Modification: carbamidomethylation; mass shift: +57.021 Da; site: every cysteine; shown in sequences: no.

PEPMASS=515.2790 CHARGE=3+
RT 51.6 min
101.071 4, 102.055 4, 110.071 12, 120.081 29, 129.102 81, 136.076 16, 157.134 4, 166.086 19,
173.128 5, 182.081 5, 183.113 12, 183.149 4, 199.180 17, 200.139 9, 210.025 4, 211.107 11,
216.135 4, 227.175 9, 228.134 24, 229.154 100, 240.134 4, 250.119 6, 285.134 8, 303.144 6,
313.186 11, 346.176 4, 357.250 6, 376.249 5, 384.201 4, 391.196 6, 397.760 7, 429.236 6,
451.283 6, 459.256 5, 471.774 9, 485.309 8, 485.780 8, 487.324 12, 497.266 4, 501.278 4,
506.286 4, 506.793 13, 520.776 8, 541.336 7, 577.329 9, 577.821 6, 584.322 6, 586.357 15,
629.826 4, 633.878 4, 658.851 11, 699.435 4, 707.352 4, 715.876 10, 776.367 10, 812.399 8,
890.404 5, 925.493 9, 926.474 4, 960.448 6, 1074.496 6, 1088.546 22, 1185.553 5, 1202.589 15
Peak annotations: 229.15 (y2), 357.25 (y3), 541.34 (y5), 520.78 (y9++), 577.33 (y10++), 658.85 (y11++), 715.88 (y12++), 228.13 (b2), 391.20 (b3), 707.35 (y12-NH3++), 211.11 (b2-NH3), 200.14 (a2), 313.19 (int PSK), 136.08 (Y immonium)
Peptide candidates:
#1 INYLDRNNPSKPL | 0.99
Monoisotopic mass: 1542.8154 Da | Precursor mass error: -0.2 ppm | Cleavages seen: 7 of 12 | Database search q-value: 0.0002 | Protein: WD repeat-containing protein 1 (WDR1, O75083) | Position in protein: 301-313 | Species: Homo sapiens | Order not shown by the fragments: D5-N8, P9-S10, P12-L13

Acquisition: The biological source of the sample is Homo sapiens. Sample details: material: prefrontal cortex, sarkosyl-insoluble filament extract; clinical group: FTLD-TDP type C; extract: sarkosyl-insoluble, chymotrypsin digest; fraction: 4. Protease used: chymotrypsin. These are HCD spectra acquired on Q Exactive Plus.